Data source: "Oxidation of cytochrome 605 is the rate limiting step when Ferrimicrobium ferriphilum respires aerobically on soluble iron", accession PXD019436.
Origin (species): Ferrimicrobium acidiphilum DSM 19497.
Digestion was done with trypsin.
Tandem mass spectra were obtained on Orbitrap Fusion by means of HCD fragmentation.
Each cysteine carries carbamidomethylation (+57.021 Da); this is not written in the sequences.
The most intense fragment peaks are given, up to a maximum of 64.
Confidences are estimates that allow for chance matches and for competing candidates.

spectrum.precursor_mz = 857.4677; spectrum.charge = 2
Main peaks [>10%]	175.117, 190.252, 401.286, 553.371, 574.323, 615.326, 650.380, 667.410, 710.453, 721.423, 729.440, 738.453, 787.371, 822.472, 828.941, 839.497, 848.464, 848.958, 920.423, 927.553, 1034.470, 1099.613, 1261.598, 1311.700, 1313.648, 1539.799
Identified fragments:
- 175.12: y1+ +R
- 401.29: y3+ +LI
- 729.44: y6+ +VND
- 927.55: y8+ +VV
- 1099.61: y10+ +GD
- 1311.70: y12+ +PD
- 615.33: b5+
- 787.37: b7+ +GD
- 1313.65: b12+
- 1539.80: b14+ +LI
- 848.46: precursor-H2O++
- 848.96: precursor-NH3++
Candidate peptides:
  FRVPDGDVVVNDLIR, probable
Formula: C76H124N22O23; Error: -0.1 ppm; Share of listed intensity explained: 65%; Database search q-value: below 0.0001; Measured neutral mass: 1712.921 Da